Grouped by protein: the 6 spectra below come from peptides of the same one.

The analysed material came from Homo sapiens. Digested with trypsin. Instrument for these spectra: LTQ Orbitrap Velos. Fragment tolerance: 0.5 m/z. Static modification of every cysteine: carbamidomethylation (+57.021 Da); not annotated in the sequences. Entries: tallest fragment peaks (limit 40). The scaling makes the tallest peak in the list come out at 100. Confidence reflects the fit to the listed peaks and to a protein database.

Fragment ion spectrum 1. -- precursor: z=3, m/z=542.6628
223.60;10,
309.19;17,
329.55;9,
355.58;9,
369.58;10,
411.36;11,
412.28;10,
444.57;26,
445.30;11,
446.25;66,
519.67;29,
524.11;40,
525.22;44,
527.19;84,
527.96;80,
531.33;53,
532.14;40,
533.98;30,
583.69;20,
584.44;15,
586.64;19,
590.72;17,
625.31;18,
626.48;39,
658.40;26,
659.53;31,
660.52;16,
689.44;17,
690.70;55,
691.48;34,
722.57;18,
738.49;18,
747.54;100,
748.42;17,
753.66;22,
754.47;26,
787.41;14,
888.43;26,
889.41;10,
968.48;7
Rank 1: K(+4.03)LEHLITELVHQR(+6.02)
Confidence in the match: 99%
Assigned peaks:
223.60 → y3(2+)
309.19 → y2
411.36 → b7-H2O(2+)
444.57 → y7(2+)
446.25 → y3
590.72 → b10(2+)
625.31 → b5
626.48 → y10(2+)
658.40 → y5
659.53 → b11(2+)
690.70 → y11(2+)
738.49 → b6
747.54 → y12(2+)
787.41 → y6
888.43 → y7
889.41 → y7+i
968.48 → b8

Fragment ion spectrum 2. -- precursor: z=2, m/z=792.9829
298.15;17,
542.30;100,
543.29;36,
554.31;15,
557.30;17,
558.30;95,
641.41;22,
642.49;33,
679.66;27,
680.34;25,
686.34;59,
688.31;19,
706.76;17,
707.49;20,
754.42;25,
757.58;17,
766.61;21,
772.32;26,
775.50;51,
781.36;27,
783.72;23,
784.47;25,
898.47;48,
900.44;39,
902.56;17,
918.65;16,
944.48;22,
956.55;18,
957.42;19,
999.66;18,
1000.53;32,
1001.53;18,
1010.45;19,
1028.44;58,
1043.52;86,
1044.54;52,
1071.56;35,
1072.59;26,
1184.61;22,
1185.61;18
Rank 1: TAEVLANK(+4.03)IVPFFK(+4.03)
Confidence in the match: 99%
Assigned peaks:
298.15 → y2
542.30 → y4
543.29 → y4+i
557.30 → a6
641.41 → y5
642.49 → y11(2+)
706.76 → y12(2+)
754.42 → y6
783.72 → p-H2O(2+)
944.48 → b9
1000.53 → y8
1001.53 → y8+i
1043.52 → b10
1044.54 → b10+i
1071.56 → y9
1072.59 → y9+i
1184.61 → y10
1185.61 → y10+i

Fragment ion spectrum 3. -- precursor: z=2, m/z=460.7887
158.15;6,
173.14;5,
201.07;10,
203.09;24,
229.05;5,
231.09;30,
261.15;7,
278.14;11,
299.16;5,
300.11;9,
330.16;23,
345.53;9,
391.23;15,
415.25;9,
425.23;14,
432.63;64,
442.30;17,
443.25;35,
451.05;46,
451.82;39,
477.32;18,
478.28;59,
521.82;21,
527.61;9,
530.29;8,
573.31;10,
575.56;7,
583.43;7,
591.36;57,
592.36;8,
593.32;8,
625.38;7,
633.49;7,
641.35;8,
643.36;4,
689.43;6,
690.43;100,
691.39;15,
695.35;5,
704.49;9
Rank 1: MVVLSLPR(+6.02)
Confidence in the match: 99%
Assigned peaks:
203.09 → a2
231.09 → b2
261.15 → y2-NH3
278.14 → y2
330.16 → b3
391.23 → y3
415.25 → a4
425.23 → b4-H2O
443.25 → b4
478.28 → y4
530.29 → b5
591.36 → y5
592.36 → y5+i
625.38 → b6-H2O
643.36 → b6
690.43 → y6
691.39 → y6+i

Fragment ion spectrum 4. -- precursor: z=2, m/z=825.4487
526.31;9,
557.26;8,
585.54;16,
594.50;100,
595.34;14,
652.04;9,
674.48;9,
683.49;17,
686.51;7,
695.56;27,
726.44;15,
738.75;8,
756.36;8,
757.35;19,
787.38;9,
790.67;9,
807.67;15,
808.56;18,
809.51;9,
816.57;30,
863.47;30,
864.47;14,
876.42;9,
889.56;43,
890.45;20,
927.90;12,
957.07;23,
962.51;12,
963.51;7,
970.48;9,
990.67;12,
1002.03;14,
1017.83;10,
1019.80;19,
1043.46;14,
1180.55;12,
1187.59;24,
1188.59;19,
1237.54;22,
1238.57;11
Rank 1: FLSDPQVHTVLVER(+10.01)
Confidence in the match: 99%
Assigned peaks:
526.31 → y4
594.50 → y10(2+)
652.04 → y11(2+)
686.51 → y12-H2O(2+)
695.56 → y12(2+)
726.44 → y6
787.38 → b7
816.57 → p-H2O(2+)
863.47 → y7
864.47 → y7+i
962.51 → y8
963.51 → y8+i
1187.59 → y10
1188.59 → y10+i
1237.54 → b11
1238.57 → b11+i

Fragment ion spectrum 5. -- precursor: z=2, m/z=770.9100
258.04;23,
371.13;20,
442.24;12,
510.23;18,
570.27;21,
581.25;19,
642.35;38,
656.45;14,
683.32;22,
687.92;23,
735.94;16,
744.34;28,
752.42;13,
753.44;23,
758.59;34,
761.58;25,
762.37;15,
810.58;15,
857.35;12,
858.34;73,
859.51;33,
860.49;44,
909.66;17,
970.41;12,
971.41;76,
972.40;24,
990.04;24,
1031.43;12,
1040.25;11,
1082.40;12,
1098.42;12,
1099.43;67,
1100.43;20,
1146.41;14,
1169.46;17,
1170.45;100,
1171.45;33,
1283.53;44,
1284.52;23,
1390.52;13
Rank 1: WAIAQLNYADMLK(+4.03)
Confidence in the match: 99%
Assigned peaks:
258.04 → b2
371.13 → b3
442.24 → b4
510.23 → y4
570.27 → b5
581.25 → y5
642.35 → y11(2+)
683.32 → b6
744.34 → y6
858.34 → y7
859.51 → y7+i
971.41 → y8
972.40 → y8+i
1031.43 → b9
1082.40 → y9-NH3
1099.43 → y9
1100.43 → y9+i
1146.41 → b10
1170.45 → y10
1171.45 → y10+i
1283.53 → y11
1284.52 → y11+i
1390.52 → b12

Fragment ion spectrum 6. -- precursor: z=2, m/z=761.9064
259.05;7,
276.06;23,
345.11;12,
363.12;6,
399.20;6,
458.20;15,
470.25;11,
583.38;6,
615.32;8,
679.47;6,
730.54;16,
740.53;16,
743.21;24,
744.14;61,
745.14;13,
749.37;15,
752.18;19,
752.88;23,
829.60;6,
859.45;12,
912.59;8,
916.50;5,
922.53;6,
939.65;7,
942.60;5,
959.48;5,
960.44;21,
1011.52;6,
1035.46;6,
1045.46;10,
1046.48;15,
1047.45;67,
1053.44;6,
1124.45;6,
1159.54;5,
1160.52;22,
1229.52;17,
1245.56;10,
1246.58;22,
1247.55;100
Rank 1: FQSISTEFLALMK(+8.01)
Confidence in the match: 99%
Assigned peaks:
259.05 → b2-NH3
276.06 → b2
345.11 → b3-H2O
363.12 → b3
399.20 → y3
458.20 → b4-H2O
470.25 → y4
583.38 → y5
615.32 → y11-H2O(2+)
679.47 → y12-H2O(2+)
730.54 → y6
752.88 → p-H2O(2+)
859.45 → y7
960.44 → y8
1035.46 → b9-H2O
1047.45 → y9
1053.44 → b9
1124.45 → b10
1160.52 → y10
1229.52 → y11-H2O
1247.55 → y11

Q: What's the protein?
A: Cytoplasmic dynein 1 heavy chain 1 (DYNC1H1, Q14204).